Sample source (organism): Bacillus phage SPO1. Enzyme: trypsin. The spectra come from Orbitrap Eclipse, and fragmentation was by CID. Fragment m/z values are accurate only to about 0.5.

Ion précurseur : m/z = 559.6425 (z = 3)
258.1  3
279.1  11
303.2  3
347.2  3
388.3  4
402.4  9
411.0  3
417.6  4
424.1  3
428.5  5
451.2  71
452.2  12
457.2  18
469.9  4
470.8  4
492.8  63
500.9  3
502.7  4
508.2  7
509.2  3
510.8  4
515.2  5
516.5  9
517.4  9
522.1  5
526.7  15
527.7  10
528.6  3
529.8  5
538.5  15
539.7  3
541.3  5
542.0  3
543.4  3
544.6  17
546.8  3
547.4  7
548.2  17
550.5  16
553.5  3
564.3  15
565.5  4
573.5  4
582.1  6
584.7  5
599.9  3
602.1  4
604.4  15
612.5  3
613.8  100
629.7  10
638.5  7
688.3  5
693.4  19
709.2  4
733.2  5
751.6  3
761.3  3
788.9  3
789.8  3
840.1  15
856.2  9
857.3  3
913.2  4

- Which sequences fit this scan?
  [TMTpro]-GFEAM[Oxidation]GAEIK[TMTpro]
Chance of being right: 99%

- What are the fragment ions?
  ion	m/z
y5-H2O^2+	402.4
y1	451.2
y1 isotope	452.2
b6^2+	457.2
b7^2+	492.8
b8-H2O^2+	548.2
y2	564.3
y8^2+	584.7
b9^2+	613.8
y3	693.4
b4	709.2
b5	856.2
b5 isotope	857.3
b6	913.2

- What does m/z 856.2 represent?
  Peak m/z 856.2 -> b5: the first 5 residues (GFEAM), charge 1+.